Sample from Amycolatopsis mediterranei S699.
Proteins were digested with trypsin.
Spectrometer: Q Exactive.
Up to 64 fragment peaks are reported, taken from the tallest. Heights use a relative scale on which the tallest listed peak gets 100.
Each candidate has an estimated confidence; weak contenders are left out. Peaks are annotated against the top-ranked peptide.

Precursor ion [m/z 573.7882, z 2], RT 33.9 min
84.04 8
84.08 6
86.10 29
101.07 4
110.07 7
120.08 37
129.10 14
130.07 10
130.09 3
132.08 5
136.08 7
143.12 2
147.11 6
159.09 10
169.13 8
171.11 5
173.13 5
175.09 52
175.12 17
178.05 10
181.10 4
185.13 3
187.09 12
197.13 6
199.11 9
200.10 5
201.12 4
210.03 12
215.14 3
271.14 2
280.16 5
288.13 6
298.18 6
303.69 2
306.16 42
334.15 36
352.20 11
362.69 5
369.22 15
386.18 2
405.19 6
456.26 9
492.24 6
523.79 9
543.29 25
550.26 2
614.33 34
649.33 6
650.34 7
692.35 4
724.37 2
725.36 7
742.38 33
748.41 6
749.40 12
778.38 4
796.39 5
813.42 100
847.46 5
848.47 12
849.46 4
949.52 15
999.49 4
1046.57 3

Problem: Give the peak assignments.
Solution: 175.12 is y1 +R, 369.22 is y3 +PP, 456.26 is y4 +S, 543.29 is y5 +S, 614.33 is y6 +A, 742.38 is y7 +Q, 813.42 is y8 +A, 999.49 is y9 +W, 334.15 is b2 +FW, 405.19 is b3 +A, 352.20 is y3-NH3, 724.37 is y7-H2O, 725.36 is y7-NH3, 362.69 is y7-H2O^2, 796.39 is y8-NH3, 306.16 is a2, 200.10 is internal AQ, 271.14 is internal AQA, 84.04 is imm(Q-NH3), 101.07 is imm(Q), 120.08 is imm(F), 159.09 is imm(W)

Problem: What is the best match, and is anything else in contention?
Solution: FWAQASSPPR
Match probability: 99%

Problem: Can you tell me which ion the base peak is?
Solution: For m/z 813.42, the assignment is y8: the last 8 residues (AQASSPPR), charge 1+.

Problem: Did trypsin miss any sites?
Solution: None present.